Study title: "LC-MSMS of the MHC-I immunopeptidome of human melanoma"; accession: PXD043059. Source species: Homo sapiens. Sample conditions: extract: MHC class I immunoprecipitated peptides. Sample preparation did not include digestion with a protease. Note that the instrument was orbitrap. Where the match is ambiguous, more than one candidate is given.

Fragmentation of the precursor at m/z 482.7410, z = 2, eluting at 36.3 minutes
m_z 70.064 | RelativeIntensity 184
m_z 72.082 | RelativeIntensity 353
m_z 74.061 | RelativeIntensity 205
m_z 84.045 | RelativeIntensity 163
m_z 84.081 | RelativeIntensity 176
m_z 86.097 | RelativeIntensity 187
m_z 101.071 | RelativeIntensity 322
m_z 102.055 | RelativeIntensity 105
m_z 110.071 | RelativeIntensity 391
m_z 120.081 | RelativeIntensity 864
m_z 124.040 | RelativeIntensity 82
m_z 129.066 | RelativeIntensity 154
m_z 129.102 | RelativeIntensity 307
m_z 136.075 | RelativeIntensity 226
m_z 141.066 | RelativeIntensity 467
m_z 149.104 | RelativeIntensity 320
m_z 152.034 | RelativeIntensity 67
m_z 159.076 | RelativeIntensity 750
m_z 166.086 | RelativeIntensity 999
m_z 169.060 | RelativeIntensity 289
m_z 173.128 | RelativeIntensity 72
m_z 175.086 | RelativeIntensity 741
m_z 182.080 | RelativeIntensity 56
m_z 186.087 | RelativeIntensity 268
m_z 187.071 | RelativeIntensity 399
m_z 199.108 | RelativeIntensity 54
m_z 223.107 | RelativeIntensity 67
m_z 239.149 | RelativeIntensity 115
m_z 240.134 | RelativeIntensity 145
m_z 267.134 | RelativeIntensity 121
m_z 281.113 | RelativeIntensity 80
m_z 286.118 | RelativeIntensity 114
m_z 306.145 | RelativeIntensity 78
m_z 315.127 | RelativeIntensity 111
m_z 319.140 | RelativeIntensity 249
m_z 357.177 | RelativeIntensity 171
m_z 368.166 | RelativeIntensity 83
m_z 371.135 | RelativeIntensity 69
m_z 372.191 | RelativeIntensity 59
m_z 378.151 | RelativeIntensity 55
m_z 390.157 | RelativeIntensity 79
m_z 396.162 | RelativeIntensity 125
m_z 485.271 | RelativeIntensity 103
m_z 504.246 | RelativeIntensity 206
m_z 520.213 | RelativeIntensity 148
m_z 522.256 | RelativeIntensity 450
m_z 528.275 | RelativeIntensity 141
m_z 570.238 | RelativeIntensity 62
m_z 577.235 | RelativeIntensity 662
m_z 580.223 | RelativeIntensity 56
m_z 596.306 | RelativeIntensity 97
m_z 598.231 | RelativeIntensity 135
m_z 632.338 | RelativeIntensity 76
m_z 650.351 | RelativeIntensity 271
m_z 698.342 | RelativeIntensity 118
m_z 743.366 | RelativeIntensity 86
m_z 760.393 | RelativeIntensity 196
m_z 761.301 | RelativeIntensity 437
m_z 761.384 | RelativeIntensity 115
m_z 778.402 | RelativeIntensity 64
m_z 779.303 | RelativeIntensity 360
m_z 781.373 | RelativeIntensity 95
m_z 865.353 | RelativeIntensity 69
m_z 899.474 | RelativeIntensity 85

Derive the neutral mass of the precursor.
963.467 Da, found by subtracting 1.00728 from the m/z and multiplying the difference by 2.

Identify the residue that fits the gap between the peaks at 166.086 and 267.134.
The gap is 101.048, which matches threonine (T), residue mass 101.048.

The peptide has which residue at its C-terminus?
Phenylalanine (F).

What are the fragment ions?
y1 166.086
y2 267.134
y5 522.256
y6 650.351
y7 778.402
b2 187.071
b3 315.127
b7 698.342
y3-H2O 306.145
y5-H2O 504.246
y6-H2O 632.338
y7-H2O 760.393
y7-NH3 761.384
b2-H2O 169.060
b8-H2O 781.373
a2 159.076
int PTGT 357.177
imm(P) 70.064
imm(T) 74.061
imm(E-H2O) 84.045
imm(K-NH3) 84.081
imm(Q) 101.071
imm(E) 102.055
imm(F) 120.081

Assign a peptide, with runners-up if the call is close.
GEQKPTGTF
P(correct): 99%

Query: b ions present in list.
b2, b3 and b7.

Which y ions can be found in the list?
y1, y2, y5, y6 and y7.

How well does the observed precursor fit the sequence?
By calculation the m/z is 482.7404, which means an error of +1.3 ppm.